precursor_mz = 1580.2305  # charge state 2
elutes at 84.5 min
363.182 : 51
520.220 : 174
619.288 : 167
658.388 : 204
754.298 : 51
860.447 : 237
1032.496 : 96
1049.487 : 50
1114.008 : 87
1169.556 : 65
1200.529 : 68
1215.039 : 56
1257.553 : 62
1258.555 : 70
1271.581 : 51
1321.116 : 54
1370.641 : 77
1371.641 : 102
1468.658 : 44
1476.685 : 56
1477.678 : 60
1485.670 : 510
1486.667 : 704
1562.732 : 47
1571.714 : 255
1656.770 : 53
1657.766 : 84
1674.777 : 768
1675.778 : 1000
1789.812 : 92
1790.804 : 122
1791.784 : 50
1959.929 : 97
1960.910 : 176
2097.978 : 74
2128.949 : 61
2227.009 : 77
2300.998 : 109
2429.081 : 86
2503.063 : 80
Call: (cam)-FWEVISDEHGIDPTGSYHGDSDLQLER [speculative, 35%]
Interpreted peaks: 658.388 is y_5 | 860.447 is y_7 | 1032.496 is y_9 | 1169.556 is y_10 | 1476.685 is y_13 | 1674.777 is y_15 | 1789.812 is y_16 | 1959.929 is y_18 | 520.220 is b_3 | 619.288 is b_4 | 1200.529 is b_9 | 1257.553 is b_10 | 1370.641 is b_11 | 1485.670 is b_12 | 1656.770 is y_15-H2O | 1657.766 is y_15-NH3 | 363.182 is a_2 | 1571.714 is p-NH3 2+ | 1258.555 is b_10 isotope | 1371.641 is b_11 isotope | 1477.678 is y_13 isotope | 1486.667 is b_12 isotope | 1675.778 is y_15 isotope | 1790.804 is y_16 isotope

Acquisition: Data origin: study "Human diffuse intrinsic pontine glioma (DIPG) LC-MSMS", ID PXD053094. In terms of species, the sample is from Homo sapiens. Sample details: material: anti-Flag immunoprecipitate from whole-cell lysate; extract: Flag affinity pull-down, SDS-PAGE gel bands. The sample was digested using trypsin. Spectra from Q Exactive HF, fragmentation method HCD.